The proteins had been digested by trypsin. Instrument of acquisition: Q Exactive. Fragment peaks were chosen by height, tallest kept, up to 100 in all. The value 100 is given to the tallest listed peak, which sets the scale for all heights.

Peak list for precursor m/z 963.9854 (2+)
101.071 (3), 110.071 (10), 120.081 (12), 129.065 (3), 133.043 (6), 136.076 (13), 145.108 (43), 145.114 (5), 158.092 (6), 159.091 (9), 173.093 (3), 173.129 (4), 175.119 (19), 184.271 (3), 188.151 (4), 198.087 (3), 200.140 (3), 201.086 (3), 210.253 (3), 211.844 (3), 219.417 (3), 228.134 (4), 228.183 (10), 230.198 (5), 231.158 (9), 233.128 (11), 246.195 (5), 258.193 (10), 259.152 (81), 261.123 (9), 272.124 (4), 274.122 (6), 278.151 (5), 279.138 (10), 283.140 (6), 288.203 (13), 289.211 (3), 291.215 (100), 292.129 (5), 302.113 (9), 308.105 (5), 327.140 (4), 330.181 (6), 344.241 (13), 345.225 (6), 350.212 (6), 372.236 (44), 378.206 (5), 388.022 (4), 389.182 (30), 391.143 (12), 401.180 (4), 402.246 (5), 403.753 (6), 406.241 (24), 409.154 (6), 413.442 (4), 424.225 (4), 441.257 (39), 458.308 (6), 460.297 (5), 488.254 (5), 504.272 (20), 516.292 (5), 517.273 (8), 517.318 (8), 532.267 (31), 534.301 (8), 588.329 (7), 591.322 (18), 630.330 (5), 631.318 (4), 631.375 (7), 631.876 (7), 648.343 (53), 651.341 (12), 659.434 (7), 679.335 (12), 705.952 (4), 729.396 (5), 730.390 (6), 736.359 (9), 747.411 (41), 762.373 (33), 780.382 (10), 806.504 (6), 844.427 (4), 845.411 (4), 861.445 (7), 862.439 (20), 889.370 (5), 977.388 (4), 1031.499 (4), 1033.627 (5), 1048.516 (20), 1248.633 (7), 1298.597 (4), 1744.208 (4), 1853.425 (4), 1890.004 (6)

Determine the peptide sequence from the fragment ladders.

The neutral mass calculated from the precursor m/z 963.9854 and charge 2+ is 1925.956 Da.

Start at 19.018 (water plus a proton) and follow the y series from the C-terminus:
y1 291.215: +272.197 = K(+144.10)
y2 406.241: +115.026 = D
y3 534.301: +128.060 = Q
y4 591.322: +57.021 = G
y5 648.343: +57.021 = G
y6 747.411: +99.068 = V
y7 862.439: +115.028 = D
y8 1048.516: +186.077 = W
y10 1248.633: +200.117 = a gap consistent with L/I + S, or T + V
From the last y ion to the whole peptide (MH+): 678.33 = an unread stretch

b series, N-terminal end first, starting from the mass of a proton (1.007):
b1 259.152: +258.145 = N with the terminal +144.10
b2 372.236: +113.084 = L/I
b3 532.267: +160.031 = C(+57.02)
b4 679.335: +147.068 = F
b5 780.382: +101.047 = T

b 780.382 plus y 1048.516 differs from the neutral mass plus two protons by 99.07 = V

The matching sequence is [iTRAQ4plex]-NIC[Carbamidomethyl]FTVWDVGGQDK[iTRAQ4plex], which has a calculated mass of 1925.955 Da. The ladders do not distinguish L from I.

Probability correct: 0.99
Fragment annotation:
y1 291.215
b1 259.152
y5 648.343
b2 372.236
intact tag 145.108
y6 747.411
b5-H2O 762.373
b3 532.267
y2 406.241
y7 862.439
y8 1048.516
a3 504.272
y4 591.322
a2 344.241
imm F 120.081
b4 679.335
a4 651.341
internal C[Carbamidomethyl]FT-H2O 391.143
b5 780.382
imm W 159.091
a1 231.158
internal WD 302.113
y3-NH3 517.273
y3 534.301
b6-H2O 861.445
y10 1248.633
imm C(cam) 133.043
y6-NH3 730.390
internal C[Carbamidomethyl]FT 409.154
internal IC[Carbamidomethyl] 274.122
y6-H2O 729.396
y5-H2O 630.330
internal C[Carbamidomethyl]F 308.105
y3-H2O 516.292
y5-NH3 631.318
y8-NH3 1031.499
internal DVG 272.124
y7-NH3 845.411
y7-H2O 844.427
internal VWD 401.180
imm Q 101.071